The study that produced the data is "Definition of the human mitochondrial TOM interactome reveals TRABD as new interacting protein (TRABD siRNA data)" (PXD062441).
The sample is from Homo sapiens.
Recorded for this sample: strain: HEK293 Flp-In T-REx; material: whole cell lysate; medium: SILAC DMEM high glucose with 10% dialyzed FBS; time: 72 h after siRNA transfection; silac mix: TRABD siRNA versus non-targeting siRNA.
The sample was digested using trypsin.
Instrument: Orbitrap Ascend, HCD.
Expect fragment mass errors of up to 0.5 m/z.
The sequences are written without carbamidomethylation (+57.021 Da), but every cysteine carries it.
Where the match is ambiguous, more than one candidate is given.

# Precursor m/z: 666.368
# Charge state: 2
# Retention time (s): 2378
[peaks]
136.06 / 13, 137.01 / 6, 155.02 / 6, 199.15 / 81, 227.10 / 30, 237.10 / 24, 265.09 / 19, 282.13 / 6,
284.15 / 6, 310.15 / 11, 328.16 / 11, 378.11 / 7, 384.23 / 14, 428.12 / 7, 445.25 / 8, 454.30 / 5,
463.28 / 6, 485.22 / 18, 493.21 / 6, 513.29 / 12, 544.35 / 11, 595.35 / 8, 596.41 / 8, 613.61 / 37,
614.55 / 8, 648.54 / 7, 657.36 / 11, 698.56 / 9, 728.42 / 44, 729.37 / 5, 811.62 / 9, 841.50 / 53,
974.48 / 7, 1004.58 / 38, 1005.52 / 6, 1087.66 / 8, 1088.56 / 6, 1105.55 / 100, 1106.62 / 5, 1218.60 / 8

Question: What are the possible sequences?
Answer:
  LITYLDQTTQK(+8) (prob. 99%)

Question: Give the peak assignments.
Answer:
m/z 1105.55: y9
m/z 199.15: a2
m/z 841.50: y7
m/z 728.42: y6
m/z 1004.58: y8
m/z 613.61: y5
m/z 227.10: b2
m/z 265.09: y2-H2O
m/z 485.22: y4
m/z 384.23: y3
m/z 136.06: Y immonium
m/z 544.35: y9-H2O(2+)
m/z 328.16: b3
m/z 310.15: b3-H2O
m/z 657.36: prec-H2O(2+)
m/z 614.55: y5+i
m/z 1087.66: y9-H2O
m/z 1218.60: y10
m/z 596.41: y5-NH3
m/z 595.35: y5-H2O
m/z 1005.52: y8+i
m/z 155.02: y1
m/z 463.28: a4
m/z 729.37: y6+i
m/z 1106.62: y9+i

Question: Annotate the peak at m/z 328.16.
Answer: The signal at m/z 328.16 corresponds to b3, namely the first 3 residues (LIT), charge 1+.

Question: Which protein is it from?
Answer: Cullin-4B (CUL4B, Q13620), residues 428 to 438.